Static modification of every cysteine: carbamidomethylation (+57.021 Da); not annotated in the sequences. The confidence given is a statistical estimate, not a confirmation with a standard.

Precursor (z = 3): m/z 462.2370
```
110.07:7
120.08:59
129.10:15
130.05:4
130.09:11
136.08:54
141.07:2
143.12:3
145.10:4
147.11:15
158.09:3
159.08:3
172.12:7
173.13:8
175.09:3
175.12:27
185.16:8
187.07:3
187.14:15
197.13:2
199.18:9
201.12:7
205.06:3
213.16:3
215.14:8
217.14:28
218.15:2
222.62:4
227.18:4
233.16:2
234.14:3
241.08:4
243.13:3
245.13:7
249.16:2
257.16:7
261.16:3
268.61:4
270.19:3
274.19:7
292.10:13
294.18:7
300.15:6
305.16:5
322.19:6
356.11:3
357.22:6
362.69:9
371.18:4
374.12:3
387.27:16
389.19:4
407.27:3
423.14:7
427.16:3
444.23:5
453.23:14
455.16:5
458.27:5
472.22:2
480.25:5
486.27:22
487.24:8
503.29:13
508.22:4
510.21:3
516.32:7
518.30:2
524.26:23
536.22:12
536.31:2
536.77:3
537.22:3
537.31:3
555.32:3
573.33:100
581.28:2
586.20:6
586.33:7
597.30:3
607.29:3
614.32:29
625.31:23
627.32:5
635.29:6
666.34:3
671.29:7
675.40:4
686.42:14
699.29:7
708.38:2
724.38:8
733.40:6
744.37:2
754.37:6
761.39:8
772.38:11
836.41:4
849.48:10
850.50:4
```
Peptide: MISGM[+15.9949]YLGEIVR - near certain
Modified residues: oxidation on M5
Molecular formula: C60H101N15O18S2
Bonds covered: 10 of 11
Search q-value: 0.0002
Residues whose order the peaks leave open: S3-G4
Annotation:
136.08	immonium Y
158.09	y1-NH3
175.12	y1
217.14	a2
245.13	b2
257.16	y2-NH3
274.19	y2
292.10	int. SGM[+15.9949]
300.15	int. LGE
371.18	b4-H2O
387.27	y3
389.19	b4
455.16	int. SGM[+15.9949]Y
472.22	b5-CH4SO
508.22	a5
516.32	y4
536.22	b5
555.32	y5-H2O
573.33	y5
627.32	y11 2+
635.29	b6-CH4SO
671.29	a6
686.42	y6
699.29	b6
849.48	y7
Another precursor seems to contribute: RISEQFTAMFR (3+), giving b2 270.19, y2 322.19, b3 357.22, y3 453.23, b4 486.27, y4 524.26, b5 614.32, y5 625.31, b6 761.39, y6 772.38

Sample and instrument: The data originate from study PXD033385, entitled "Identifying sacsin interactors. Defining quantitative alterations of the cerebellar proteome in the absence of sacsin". The study covers Homo sapiens and Mus musculus. Sample details: strain: C57BL/6; material: cerebellum; genotype: Sacs knockout; extract: whole tissue lysate (8 M urea); method: Orbitrap Exploris 480. The proteins underwent trypsin digestion. Fragmentation by HCD.